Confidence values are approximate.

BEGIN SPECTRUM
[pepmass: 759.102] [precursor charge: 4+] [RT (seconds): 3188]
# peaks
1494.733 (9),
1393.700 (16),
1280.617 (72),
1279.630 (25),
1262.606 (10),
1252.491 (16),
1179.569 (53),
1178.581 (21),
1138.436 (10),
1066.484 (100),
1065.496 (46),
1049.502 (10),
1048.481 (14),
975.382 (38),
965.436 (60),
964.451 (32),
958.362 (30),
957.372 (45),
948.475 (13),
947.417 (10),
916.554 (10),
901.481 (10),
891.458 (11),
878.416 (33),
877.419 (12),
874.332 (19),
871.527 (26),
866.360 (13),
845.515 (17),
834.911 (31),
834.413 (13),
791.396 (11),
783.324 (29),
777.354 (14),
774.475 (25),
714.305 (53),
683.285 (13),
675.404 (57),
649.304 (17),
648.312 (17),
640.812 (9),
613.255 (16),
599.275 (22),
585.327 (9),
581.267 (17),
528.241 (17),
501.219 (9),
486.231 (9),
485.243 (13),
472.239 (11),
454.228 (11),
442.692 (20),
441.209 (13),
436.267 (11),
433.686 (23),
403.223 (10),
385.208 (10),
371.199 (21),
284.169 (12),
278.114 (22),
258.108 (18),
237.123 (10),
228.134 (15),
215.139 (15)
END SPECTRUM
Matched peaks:
284.169  y2 +HK
371.199  y3 +S
486.231  y4 +N(deam)
649.304  y5 +Y
777.354  y6 +Q
878.416  y7 +T
965.436  y8 +S
1066.484  y9 +T
1179.569  y10 +L
1280.617  y11 +T
640.812  y11^2
1393.700  y12 +L
1494.733  y13 +T
791.396  y14^2 +S
834.911  y15^2 +S
891.458  y16^2 +L
948.475  y17^2 +N
441.209  b4
528.241  b5 +S
599.275  b6 +A
714.305  b7 +D
874.332  b8 +C(cam)
975.382  b9 +T
1138.436  b10 +Y
1252.491  b11 +N
947.417  y8-H2O
1048.481  y9-H2O
1262.606  y11-H2O
581.267  b6-H2O
957.372  b9-H2O
958.362  b9-NH3
215.139  internal TL
228.134  internal NL
278.114  internal YN
403.223  internal STLT
613.255  internal PQNSAD
First choice: TPQNSADC(cam)TYNLSSTLTLTSTQYN(deam)SHK (confidence 50%); TPQNSADC(cam)TYNLSSTLTLTSTQ(deam)YNSHK (confidence 40%); PTQNSADC(cam)TYNLSSTLTLTSTQ(deam)YNSHK (confidence 5%)
Precursor neutral mass: 3032.379 Da

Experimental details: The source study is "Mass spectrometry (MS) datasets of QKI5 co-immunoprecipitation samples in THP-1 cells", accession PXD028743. Sample origin: Homo sapiens. Conditions of this sample: strain: THP-1; material: nuclear lysate; treatment: anti-QKI5 immunoprecipitation. Protease for the digest: trypsin. Instrument: Q Exactive, HCD.